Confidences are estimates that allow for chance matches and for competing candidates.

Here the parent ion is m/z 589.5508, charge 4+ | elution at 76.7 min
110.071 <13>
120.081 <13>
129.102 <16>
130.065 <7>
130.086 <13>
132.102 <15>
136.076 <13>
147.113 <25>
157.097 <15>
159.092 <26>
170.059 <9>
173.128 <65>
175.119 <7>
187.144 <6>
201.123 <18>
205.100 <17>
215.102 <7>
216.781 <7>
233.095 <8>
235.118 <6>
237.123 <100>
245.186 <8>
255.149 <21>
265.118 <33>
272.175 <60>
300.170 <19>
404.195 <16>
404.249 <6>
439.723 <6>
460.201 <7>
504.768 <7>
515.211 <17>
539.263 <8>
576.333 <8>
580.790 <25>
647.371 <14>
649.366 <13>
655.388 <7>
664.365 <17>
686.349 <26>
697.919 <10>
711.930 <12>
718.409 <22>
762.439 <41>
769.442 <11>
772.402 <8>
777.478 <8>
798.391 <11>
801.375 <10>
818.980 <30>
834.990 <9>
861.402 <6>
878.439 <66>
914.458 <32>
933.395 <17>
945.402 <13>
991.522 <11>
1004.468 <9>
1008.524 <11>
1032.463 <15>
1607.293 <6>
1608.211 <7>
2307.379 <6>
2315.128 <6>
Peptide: TVTYEAFPHSTLPLASVHPC[+57.0215]K
Certainty: probable
Modified residues: carbamidomethylation on C20
Elemental formula: C107H163N27O31S
Precursor mass error: +0.5 ppm
Organism: Phaffia rhodozyma
Precursor neutral mass: 2354.174 Da
Fragment annotation: 147.113 y1+ | 404.195 y3+ | 798.391 y7+ | 1008.524 y9+ | 504.768 y9++ | 772.402 y14++ | 201.123 b2+ | 129.102 y1-H2O+ | 130.086 y1-NH3+ | 173.128 a2+ | 110.071 imm(H) | 120.081 imm(F) | 136.076 imm(Y)

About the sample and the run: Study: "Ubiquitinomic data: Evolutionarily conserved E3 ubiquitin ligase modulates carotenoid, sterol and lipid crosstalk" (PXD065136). The sample was prepared from Phaffia rhodozyma. Sample conditions: strain: CBS 6938; material: cells; time: 12 h culture; extract: K-ε-GG ubiquitin remnant peptide enrichment. The digestion used trypsin. Peptides were fragmented with HCD and the spectra were recorded on Q Exactive HF-X.